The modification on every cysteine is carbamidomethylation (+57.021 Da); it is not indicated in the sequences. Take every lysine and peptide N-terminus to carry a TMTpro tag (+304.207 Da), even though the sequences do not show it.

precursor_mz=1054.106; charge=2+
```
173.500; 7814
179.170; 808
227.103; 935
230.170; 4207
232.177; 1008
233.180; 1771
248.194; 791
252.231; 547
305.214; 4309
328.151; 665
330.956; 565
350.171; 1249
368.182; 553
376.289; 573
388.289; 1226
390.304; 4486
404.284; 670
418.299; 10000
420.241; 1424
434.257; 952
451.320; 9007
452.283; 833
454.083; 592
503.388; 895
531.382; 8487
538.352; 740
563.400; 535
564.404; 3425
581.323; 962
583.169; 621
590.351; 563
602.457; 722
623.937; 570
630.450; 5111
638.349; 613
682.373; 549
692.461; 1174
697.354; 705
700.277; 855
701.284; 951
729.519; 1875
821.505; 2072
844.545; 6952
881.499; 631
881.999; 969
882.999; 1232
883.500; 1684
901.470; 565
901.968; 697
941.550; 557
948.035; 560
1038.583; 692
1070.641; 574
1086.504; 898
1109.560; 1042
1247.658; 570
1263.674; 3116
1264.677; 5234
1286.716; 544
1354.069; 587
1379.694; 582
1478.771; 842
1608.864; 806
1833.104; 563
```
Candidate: LLVVDPETDEQLK
Reliability: very high, 99%
Formula: C82[13C]14H161N17[15N]4O30
Calculated monoisotopic mass: 2106.2069 Da
Share of listed intensity explained: 56%
Bonds covered: 10 of 12
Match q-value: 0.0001
Protein's organism: Rattus norvegicus
Order not shown by the fragments: P6-E7, T8-D9
Ion assignments:
```
173.500; 7814 "?"
179.170; 808 "?"
227.103; 935 "internal PE"
230.170; 4207 "?"
232.177; 1008 "?"
233.180; 1771 "?"
248.194; 791 "?"
252.231; 547 "?"
305.214; 4309 "whole tag"
328.151; 665 "internal PET"
330.956; 565 "?"
350.171; 1249 "?"
368.182; 553 "?"
376.289; 573 "?"
388.289; 1226 "?"
390.304; 4486 "a1"
404.284; 670 "?"
418.299; 10000 "b1"
420.241; 1424 "?"
434.257; 952 "?"
451.320; 9007 "y1"
452.283; 833 "?"
454.083; 592 "?"
503.388; 895 "a2"
531.382; 8487 "b2"
538.352; 740 "?"
563.400; 535 "?"
564.404; 3425 "y2"
581.323; 962 "?"
583.169; 621 "?"
590.351; 563 "?"
602.457; 722 "a3"
623.937; 570 "?"
630.450; 5111 "b3"
638.349; 613 "?"
682.373; 549 "?"
692.461; 1174 "y3"
697.354; 705 "?"
700.277; 855 "internal PETDEQ"
701.284; 951 "?"
729.519; 1875 "b4"
821.505; 2072 "y4"
844.545; 6952 "b5"
881.499; 631 "?"
881.999; 969 "?"
882.999; 1232 "?"
883.500; 1684 "?"
901.470; 565 "?"
901.968; 697 "?"
941.550; 557 "?"
948.035; 560 "?"
1038.583; 692 "?"
1070.641; 574 "b7"
1086.504; 898 "?"
1109.560; 1042 "?"
1247.658; 570 "?"
1263.674; 3116 "y8"
1264.677; 5234 "?"
1286.716; 544 "b9"
1354.069; 587 "?"
1379.694; 582 "?"
1478.771; 842 "?"
1608.864; 806 "?"
1833.104; 563 "?"
```

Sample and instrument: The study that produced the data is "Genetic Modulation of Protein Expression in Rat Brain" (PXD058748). In terms of species, the sample is from Rattus norvegicus. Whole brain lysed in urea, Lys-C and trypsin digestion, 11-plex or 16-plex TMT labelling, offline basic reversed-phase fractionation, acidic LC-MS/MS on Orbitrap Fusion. Sample conditions: material: whole brain. The enzyme used for digestion was trypsin. Run on Orbitrap Fusion, fragmented with HCD.